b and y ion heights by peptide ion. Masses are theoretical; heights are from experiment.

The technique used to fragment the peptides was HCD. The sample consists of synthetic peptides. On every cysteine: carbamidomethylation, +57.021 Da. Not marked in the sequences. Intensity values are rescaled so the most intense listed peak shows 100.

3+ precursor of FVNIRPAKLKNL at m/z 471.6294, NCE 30
132.102 2 <y1+>
246.145 5 <y2+>
247.144 12 <b2+>
315.690 1 <b5++>
361.187 2 <b3+>
374.240 5 <y3+>
392.258 1 <y7++>
470.309 4 <y8++>
487.324 2 <y4+>
526.851 8 <y9++>
583.872 100 <y10++>
584.372 65 <b10++>
630.372 1 <b5+>
633.406 36 <y11++>
783.509 2 <y7+>

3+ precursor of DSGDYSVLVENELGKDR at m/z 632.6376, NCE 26
175.119 29 <y1+>
203.066 33 <b2+>
260.088 8 <b3+>
375.115 21 <b4+>
475.262 8 <y4+>
480.741 8 <y8++>
530.275 17 <y9++>
538.178 4 <b5+>
586.817 46 <y10++>
588.346 4 <y5+>
636.351 29 <y11++>
679.867 75 <y12++>
717.389 4 <y6+>
761.399 54 <y13++>
818.912 21 <y14++>
831.432 8 <y7+>
847.423 100 <y15++>
960.474 17 <y8+>
1059.543 12 <y9+>
1172.627 8 <y10+>

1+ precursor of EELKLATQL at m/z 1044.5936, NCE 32
259.092 69 <b2+>
260.160 6 <y2+>
361.208 6 <y3+>
372.177 48 <b3+>
500.271 25 <b4+>
545.329 8 <y5+>
613.356 100 <b5+>
673.424 27 <y6+>
684.393 72 <b6+>
785.440 19 <b7+>
786.508 13 <y7+>
913.499 21 <b8+>